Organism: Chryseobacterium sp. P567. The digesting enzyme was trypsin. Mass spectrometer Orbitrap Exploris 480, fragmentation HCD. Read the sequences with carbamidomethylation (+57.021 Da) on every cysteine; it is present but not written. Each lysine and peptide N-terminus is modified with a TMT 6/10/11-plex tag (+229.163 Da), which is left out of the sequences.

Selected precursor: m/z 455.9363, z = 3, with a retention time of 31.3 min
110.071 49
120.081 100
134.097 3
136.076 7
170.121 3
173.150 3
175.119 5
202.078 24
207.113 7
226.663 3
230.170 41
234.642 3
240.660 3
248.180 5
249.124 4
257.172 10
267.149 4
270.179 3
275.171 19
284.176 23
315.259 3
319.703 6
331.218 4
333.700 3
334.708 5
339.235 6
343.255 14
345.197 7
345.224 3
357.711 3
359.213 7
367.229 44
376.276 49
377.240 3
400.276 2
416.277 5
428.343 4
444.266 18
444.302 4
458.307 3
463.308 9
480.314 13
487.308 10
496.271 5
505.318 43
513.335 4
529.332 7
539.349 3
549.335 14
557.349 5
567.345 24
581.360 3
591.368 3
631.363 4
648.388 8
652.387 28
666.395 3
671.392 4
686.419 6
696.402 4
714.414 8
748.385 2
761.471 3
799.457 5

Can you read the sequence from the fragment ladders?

The 3+ precursor at m/z 455.9363 corresponds to a neutral mass of 1364.787 Da.

y ladder as read from the C-terminus, with water plus a proton (19.018) as the base:
y1 376.276: +357.258 = K(+229.16)
y2 505.318: +129.042 = E
y3 652.387: +147.069 = F
y4 799.457: +147.070 = F
Gap from the last y ion to MH+: 566.34 = an unread stretch

The b ladder begins at 1.007 (a proton) and is read from the N-terminus:
b1 367.229: +366.222 = H with the terminal +229.16
b2 480.314: +113.085 = L/I
b3 567.345: +87.031 = S
b4 714.414: +147.069 = F
Interval from the last b ion to the full peptide (MH+ less H2O): 633.37 = an unread stretch

This spectrum was matched to HISFFEK, which has a computed mass of 1364.786 Da. Caveat: nothing in these steps tells L from I.

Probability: 99%
Peak annotations: y1 = 376.276; y2 = 505.318; y3 = 652.387; y4 = 799.457; b1 = 367.229; b2 = 480.314; b2^2+ = 240.660; b3 = 567.345; b3^2+ = 284.176; b4 = 714.414; b4^2+ = 357.711; y2-H2O = 487.308; b3-H2O = 549.335; b3-H2O^2+ = 275.171; b4-H2O = 696.402; a1 = 339.235; a3 = 539.349; a4 = 686.419; Imm-H = 110.071; Imm-F = 120.081; tag ion = 230.170